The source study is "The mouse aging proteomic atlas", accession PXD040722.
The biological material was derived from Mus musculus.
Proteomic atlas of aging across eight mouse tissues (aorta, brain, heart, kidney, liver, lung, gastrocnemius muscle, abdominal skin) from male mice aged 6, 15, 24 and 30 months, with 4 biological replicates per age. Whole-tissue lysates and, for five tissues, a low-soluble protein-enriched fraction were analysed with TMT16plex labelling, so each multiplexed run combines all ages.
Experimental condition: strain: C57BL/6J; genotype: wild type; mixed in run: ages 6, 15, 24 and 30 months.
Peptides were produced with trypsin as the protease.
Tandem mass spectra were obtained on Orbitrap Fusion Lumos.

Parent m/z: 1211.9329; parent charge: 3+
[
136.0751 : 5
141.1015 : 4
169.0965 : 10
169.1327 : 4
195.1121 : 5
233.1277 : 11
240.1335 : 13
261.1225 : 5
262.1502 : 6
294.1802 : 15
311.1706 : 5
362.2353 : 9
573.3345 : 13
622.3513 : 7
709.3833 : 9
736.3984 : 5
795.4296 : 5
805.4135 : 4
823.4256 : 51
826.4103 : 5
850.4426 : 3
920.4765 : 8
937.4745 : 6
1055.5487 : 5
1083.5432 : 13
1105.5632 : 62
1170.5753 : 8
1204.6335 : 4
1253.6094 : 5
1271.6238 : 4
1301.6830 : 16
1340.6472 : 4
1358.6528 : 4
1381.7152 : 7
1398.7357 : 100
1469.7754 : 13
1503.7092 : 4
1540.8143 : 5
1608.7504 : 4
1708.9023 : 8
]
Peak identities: 136.0751 imm(Y), 141.1015 int. PA-CO, 169.0965 int. PA, 195.1121 int. PP, 233.1277 int. PY-CO, 240.1335 int. PAA, 261.1225 int. PY, 262.1502 y2, 294.1802 int. PPV, 311.1706 int. PAAA, 362.2353 b1, 573.3345 y5, 622.3513 b3, 709.3833 b4, 736.3984 y6, 795.4296 a5, 805.4135 b5-H2O, 823.4256 b5, 850.4426 y7, 920.4765 b6, 937.4745 y8, 1055.5487 a7, 1083.5432 b7, 1105.5632 y10, 1170.5753 b8, 1204.6335 y11, 1253.6094 b9-H2O, 1271.6238 b9, 1301.6830 y12, 1340.6472 b10-H2O, 1358.6528 b10, 1381.7152 y13-NH3, 1398.7357 y13, 1469.7754 y14, 1503.7092 b11-H2O, 1540.8143 y15, 1608.7504 b12, 1708.9023 y17
Matches:
1. [TMTpro]-GPYSNPYSTSYSGPYPAAAPPVPASNYPTISR - 0.99
Molecular formula: C160[13C]7H242N38[15N]2O51; Calculated monoisotopic mass: 3632.7748 Da; Backbone bonds with an ion: 22 of 31; Observed mass: 3632.777 Da